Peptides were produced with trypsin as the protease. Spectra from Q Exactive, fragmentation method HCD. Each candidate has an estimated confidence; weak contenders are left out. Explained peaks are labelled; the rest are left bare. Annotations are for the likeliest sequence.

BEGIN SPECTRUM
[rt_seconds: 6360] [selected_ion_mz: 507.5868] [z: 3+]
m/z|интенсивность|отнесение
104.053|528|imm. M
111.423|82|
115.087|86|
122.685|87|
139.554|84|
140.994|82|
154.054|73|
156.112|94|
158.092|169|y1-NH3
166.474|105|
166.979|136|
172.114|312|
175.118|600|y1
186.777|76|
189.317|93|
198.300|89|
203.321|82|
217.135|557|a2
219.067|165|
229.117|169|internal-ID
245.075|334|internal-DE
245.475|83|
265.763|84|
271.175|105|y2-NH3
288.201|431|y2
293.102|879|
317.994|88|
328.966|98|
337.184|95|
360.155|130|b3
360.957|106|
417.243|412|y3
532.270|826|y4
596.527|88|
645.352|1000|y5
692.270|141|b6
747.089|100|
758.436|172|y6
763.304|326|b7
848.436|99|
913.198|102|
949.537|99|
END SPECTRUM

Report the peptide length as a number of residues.
The peptide has 13 residues.

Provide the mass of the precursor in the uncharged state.
Computed: 1519.739 Da. Method: (m/z − 1.00728) × 3.

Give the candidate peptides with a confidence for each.
MIDSMNALIDELR - 0.99

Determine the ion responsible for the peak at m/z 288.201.
The signal at m/z 288.201 is annotated y2: the last 2 residues (LR), charge 1+.

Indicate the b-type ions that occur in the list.
b3, b6 and b7.